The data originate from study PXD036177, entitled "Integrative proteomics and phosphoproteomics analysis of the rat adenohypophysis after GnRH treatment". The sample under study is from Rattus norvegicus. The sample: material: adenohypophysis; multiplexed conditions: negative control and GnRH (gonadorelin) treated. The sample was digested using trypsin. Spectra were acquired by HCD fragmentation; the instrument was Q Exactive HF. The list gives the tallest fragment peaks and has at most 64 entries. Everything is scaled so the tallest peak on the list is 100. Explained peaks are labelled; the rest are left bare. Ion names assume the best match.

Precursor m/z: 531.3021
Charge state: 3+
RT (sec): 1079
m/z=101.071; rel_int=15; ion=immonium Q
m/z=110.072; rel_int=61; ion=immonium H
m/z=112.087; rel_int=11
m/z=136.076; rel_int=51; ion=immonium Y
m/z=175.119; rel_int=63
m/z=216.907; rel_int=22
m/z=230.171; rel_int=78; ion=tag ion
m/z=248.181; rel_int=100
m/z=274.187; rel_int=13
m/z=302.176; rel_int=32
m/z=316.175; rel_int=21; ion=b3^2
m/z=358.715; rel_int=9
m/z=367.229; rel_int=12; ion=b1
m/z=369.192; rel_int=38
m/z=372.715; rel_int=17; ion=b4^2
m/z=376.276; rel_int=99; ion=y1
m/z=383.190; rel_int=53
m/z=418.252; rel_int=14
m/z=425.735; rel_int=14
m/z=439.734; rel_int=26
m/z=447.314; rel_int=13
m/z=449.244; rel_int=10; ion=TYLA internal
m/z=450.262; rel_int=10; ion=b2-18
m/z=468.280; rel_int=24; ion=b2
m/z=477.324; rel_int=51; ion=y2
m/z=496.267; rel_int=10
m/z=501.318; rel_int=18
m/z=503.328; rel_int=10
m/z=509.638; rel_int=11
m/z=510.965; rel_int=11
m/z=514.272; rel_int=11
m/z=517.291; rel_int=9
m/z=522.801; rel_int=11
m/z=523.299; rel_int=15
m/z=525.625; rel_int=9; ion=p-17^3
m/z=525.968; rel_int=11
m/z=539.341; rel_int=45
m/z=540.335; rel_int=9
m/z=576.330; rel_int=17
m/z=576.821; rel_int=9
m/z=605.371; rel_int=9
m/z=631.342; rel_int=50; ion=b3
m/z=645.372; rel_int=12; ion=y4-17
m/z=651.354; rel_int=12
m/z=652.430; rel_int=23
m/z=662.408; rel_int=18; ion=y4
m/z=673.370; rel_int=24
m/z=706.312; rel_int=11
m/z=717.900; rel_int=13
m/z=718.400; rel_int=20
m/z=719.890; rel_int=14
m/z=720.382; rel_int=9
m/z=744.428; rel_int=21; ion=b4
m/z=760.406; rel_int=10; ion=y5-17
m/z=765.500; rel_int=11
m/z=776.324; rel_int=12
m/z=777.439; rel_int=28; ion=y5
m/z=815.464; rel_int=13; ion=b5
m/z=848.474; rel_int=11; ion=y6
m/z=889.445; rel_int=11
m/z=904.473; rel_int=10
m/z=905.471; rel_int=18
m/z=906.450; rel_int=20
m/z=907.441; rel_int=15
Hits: {"(+229.16)-HTYLAN(+0.98)GQTK(+229.16)": "confident"}
PTMs: a TMT 6/10/11-plex tag on the N-terminus, deamidation on N6 and a TMT 6/10/11-plex tag on K10; Elemental formula: C65[13C]8H116N16[15N]2O21; From protein: Thioredoxin-interacting protein (Txnip, Q5M7W1); Protein's organism: Rattus norvegicus; Observed mass: 1590.884 Da; Residues whose order the peaks leave open: G7-Q8